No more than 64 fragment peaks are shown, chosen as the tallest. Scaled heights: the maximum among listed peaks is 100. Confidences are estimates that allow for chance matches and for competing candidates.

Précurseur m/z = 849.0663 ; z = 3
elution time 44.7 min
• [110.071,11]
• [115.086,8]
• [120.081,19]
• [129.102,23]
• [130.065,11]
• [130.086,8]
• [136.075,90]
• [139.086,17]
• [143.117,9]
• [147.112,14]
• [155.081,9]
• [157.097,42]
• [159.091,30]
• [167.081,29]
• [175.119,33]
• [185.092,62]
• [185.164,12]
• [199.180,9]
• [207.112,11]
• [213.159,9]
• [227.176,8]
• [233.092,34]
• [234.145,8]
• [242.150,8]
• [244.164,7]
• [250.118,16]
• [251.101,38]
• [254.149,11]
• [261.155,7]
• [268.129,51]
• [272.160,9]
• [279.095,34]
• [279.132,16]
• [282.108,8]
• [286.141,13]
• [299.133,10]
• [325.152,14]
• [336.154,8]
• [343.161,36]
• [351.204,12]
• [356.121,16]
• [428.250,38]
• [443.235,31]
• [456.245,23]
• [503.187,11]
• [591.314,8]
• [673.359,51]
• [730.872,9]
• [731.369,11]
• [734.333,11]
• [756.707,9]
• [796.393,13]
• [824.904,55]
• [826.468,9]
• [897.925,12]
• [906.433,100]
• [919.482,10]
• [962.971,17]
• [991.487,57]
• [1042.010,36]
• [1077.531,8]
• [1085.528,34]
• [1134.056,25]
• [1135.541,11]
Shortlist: {"YDPSTGIYGMDFYVHLSRPGNR": "high"}
Mods: none
Calculated mass: 2544.1856 Da
Bond coverage: 12 of 21
Observed mass: 2544.177 Da
Residues the ladder does not order: Y1-D2, F12-R18, P19-N21
Fragment assignments: 110.07 is imm(H); 120.08 is imm(F); 136.08 is imm(Y); 155.08 is int(PG); 157.10 is int(PS-CO); 167.08 is int(PS-H2O); 175.12 is y1+; 185.09 is int(PS); 251.10 is a2+; 254.15 is int(TGI-H2O); 268.13 is int(PST-H2O); 272.16 is int(TGI); 279.10 is b2+; 286.14 is int(PST); 343.16 is int(PSTG); 443.24 is y4+; 456.25 is int(PSTGI); 591.31 is y10-NH3++; 673.36 is y11++; 730.87 is y12++; 731.37 is y12++ isotope; 734.33 is b7+; 796.39 is y13++; 824.90 is y14++; 897.93 is y15-NH3++; 906.43 is y15++; 919.48 is y8-NH3+; 962.97 is y16++; 991.49 is y17++; 1042.01 is y18++; 1085.53 is y19++; 1134.06 is y20++

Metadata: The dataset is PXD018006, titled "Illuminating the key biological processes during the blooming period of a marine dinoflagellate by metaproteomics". The sample was sourced from Prorocentrum donghaiense. Metaproteomic comparison of field-collected cells of the bloom-forming marine dinoflagellate Prorocentrum donghaiense at non-bloom, mid-bloom and late-bloom stages, asking how high biomass growth is sustained under low CO2 and inorganic nutrients. The deposited runs appear to be high-pH fractions of peptide samples. Conditions of this sample: material: cells (field phytoplankton); setting: coastal sea, dinoflagellate bloom area; extract: tryptic peptides, high-pH reversed-phase fraction. Digestion protease: trypsin. Instrument and fragmentation method: Q Exactive HF, HCD.